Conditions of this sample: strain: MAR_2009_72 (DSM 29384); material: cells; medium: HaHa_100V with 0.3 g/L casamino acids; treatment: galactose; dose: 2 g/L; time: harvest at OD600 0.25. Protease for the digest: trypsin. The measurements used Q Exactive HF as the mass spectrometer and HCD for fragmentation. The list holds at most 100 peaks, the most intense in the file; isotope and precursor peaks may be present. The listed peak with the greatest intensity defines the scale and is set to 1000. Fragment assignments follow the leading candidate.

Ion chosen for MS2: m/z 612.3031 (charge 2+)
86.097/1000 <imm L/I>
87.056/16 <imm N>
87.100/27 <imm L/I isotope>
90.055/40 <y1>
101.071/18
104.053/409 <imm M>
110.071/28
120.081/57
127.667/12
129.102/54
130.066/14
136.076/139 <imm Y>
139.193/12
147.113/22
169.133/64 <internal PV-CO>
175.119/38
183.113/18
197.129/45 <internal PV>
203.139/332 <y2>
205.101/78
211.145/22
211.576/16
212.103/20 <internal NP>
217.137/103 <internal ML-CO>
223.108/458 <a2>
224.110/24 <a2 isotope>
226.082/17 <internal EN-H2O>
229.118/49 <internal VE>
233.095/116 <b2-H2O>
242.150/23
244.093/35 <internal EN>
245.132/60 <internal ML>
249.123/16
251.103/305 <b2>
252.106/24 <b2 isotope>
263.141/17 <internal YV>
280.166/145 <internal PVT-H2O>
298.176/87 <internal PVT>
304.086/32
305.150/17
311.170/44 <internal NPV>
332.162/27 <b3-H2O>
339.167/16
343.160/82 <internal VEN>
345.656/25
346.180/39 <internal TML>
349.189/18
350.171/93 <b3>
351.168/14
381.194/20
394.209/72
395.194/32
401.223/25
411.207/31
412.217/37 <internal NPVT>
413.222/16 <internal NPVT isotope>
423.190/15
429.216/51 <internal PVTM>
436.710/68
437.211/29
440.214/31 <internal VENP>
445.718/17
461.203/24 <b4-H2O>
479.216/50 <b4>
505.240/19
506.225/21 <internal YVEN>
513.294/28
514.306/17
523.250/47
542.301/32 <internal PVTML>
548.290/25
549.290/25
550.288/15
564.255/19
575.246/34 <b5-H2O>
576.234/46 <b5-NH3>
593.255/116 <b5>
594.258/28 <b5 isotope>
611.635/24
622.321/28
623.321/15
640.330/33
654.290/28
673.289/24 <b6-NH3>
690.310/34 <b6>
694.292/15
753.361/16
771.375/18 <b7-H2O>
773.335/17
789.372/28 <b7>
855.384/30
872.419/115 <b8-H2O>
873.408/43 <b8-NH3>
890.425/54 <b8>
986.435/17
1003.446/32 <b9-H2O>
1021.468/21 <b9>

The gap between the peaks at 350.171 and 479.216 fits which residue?
The gap amounts to 129.045; the matching residue is glutamate (E) at residue mass 129.043.

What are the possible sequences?
SYVENPVTMLA (very strong)

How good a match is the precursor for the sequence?
The error is +1.0 ppm relative to the theoretical m/z of 612.3025.

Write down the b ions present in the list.
b2, b3, b4, b5, b6, b7, b8 and b9.

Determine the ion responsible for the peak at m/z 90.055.
What appears at m/z 90.055 is y1, namely the last residue (A), charge 1+.